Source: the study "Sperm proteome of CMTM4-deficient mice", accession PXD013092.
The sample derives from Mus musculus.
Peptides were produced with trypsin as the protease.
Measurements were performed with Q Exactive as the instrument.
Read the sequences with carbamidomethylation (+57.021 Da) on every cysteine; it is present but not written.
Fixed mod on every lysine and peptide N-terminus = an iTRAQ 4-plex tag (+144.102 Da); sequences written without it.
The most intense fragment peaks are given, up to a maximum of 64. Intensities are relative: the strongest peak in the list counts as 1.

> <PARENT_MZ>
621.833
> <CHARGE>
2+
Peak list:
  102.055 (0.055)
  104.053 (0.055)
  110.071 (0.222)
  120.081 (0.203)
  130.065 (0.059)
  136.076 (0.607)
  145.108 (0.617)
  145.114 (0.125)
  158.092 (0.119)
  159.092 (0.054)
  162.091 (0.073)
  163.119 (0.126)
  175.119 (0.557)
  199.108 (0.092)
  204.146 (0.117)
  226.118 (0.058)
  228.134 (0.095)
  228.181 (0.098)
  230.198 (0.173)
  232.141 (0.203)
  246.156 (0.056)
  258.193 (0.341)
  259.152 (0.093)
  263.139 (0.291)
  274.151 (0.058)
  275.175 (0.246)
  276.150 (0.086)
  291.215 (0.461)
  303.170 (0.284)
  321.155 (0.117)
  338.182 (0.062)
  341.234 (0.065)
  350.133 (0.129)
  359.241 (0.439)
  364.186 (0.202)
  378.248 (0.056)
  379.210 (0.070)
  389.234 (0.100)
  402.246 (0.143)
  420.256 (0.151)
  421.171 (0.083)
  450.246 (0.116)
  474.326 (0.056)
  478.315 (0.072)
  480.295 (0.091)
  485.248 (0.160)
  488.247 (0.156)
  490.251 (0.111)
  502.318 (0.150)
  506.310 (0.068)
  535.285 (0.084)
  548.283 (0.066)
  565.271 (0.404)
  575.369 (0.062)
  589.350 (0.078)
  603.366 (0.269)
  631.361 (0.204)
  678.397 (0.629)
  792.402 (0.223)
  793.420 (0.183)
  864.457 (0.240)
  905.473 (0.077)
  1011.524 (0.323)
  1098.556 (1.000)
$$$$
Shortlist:
1) SFADINLYR: near certain, 99%
Elemental formula: C54[13C]3H87N14[15N]O16 | Calculated mass: 1241.6526 Da | Bonds covered: 7 of 8 | Protein: GTPase NRas (Nras, P08556) | Protein positions: 89-97 | Measured neutral mass: 1241.651 Da | Order not shown by the fragments: I5-N6
What each peak is: Imm-F = 120.081, Imm-Y = 136.076, whole tag = 145.108, y1-17 = 158.092, y1 = 175.119, a1 = 204.146, b1 = 232.141, y2-17 = 321.155, y2 = 338.182, b2 = 379.210, b3 = 450.246, y4-17 = 548.283, b4 = 565.271, y5 = 678.397, b6 = 792.402, y6 = 793.420, y7 = 864.457, y8 = 1011.524